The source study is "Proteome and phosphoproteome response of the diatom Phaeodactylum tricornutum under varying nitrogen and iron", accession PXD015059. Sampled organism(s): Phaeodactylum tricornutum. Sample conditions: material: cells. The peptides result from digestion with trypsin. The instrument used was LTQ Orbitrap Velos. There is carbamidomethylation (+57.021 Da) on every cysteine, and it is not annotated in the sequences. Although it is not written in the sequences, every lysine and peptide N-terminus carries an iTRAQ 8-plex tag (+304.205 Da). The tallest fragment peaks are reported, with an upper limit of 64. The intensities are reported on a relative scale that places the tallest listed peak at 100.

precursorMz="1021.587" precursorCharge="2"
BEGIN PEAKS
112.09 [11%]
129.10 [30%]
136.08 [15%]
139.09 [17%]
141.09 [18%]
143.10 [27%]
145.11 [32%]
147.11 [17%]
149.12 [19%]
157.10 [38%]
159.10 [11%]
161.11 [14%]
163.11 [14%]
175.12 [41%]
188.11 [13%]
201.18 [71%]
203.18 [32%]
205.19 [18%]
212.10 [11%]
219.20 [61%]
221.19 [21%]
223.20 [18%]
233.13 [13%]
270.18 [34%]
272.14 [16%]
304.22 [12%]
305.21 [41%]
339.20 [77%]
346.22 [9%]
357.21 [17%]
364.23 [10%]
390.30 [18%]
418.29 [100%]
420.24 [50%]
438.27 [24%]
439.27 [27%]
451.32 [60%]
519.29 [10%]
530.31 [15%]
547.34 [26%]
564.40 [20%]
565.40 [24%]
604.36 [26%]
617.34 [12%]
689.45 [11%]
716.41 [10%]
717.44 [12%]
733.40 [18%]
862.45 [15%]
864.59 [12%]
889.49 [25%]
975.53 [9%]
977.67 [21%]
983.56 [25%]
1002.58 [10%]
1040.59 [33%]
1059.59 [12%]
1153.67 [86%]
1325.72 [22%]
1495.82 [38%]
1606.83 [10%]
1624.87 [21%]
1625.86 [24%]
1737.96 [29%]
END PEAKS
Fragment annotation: immonium R-NH3 = 112.09 | y1 = 175.12 | int(GPG) = 212.10 | int(GLV) = 270.18 | y2-NH3 = 272.14 | int(GLVS) = 357.21 | a1 = 390.30 | b1 = 418.29 | y5 = 530.31 | b2 = 547.34 | b3 = 604.36 | y6 = 617.34 | a4 = 689.45 | y7 = 716.41 | b4 = 717.44 | b6 = 889.49 | y10 = 983.56 | b7 = 1002.58 | y11 = 1040.59 | b8 = 1059.59 | y12 = 1153.67 | y14 = 1325.72 | y16 = 1495.82 | y17-H2O = 1606.83 | y17 = 1624.87 | y17 13C = 1625.86
Top hit: LEGLGDLGPGLVSGAINR
Assignment confidence: confident
Competing matches: none close
PTMs: only the fixed ones
Formula: C82[13C]7H152N25[15N]O28
Theoretical neutral mass: 2041.1475 Da
Source protein: Protoporphyrinogen oxidase (PPO, B7GDU9)
Location: 237-254